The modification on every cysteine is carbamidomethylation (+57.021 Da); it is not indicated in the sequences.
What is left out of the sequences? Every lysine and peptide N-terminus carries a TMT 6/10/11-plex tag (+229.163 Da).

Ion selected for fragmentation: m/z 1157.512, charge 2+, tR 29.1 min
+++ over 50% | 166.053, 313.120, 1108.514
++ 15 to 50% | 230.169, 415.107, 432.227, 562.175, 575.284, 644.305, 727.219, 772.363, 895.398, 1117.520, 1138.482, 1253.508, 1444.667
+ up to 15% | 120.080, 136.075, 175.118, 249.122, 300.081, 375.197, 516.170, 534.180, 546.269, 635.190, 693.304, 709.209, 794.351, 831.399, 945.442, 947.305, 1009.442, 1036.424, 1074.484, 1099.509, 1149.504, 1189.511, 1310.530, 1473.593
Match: TEDS(ph)QPPTLGQESMEAER (confidence 90%)
Chemical formula: C88[13C]4H150N24[15N]O40PS; Bond coverage: 6 of 17; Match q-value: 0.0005; Source protein: B-cell CLL/lymphoma 7 protein family member B-B (bcl7bb, A2BIL8); Protein positions: 134-151; Species: Danio rerio; Observed mass: 2313.009 Da; Stretches of unproven order: T1-D3, S4-Q5, P6-T8, G10-E15, A16-E17
Fragment matches: {"precursor-H3PO4++": 1108.514, "b5-H3PO4": 772.363, "b3": 575.284, "y13": 1444.667, "intact tag": 230.169, "b4-H3PO4": 644.305, "y1": 175.118, "y10": 1149.504, "y3": 375.197, "y9": 1036.424}

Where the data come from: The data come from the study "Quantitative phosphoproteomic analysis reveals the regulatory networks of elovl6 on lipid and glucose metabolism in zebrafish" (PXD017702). The sample was sourced from Danio rerio. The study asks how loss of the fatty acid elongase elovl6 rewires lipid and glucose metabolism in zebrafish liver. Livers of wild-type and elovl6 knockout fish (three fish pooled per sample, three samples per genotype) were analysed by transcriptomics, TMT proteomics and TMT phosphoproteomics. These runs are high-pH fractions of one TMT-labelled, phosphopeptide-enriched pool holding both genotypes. Sample conditions: material: liver; extract: IMAC phosphopeptide enrichment; tmt mix: wild type and elovl6 knockout livers. Enzyme: trypsin. Tandem mass spectra were obtained on Q Exactive Plus by means of HCD fragmentation.